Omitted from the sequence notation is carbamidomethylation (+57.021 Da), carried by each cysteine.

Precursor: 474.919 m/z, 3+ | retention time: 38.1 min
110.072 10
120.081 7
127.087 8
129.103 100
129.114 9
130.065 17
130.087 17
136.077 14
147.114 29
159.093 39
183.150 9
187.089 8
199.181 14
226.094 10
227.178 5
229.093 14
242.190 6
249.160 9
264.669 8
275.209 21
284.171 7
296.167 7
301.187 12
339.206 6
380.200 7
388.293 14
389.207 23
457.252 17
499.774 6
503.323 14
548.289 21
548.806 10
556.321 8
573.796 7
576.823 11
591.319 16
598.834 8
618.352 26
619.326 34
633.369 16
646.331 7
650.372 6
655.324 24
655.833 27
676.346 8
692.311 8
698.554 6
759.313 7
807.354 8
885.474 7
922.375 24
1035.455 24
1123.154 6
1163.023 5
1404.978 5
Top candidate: LYRDAWDDIKK
Match confidence: firm
Modified residues: none; Monoisotopic mass: 1421.7303 Da; Bond coverage: 9 of 10; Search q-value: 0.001; Protein match: Nebulin isoform X1 (NEB, A0ABM5F1Q5); Protein's organism: Pogona vitticeps; Precursor neutral mass: 1421.735 Da
What each peak is: y1-H2O at 129.10, R immonium at 129.11, y1-NH3 at 130.09, Y immonium at 136.08, y1 at 147.11, W immonium at 159.09, a2 at 249.16, y2 at 275.21, y3 at 388.29, y4 at 503.32, b4 at 548.29, y9++ at 573.80, y5 at 618.35, b5 at 619.33, y10-H2O++ at 646.33, y10++ at 655.32, b8 at 1035.46

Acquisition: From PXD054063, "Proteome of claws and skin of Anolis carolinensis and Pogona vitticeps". The study's record names Anolis carolinensis and Pogona vitticeps. Sample conditions: material: back skin. Digest: trypsin. Spectra were recorded on Orbitrap Exploris 480 using HCD fragmentation.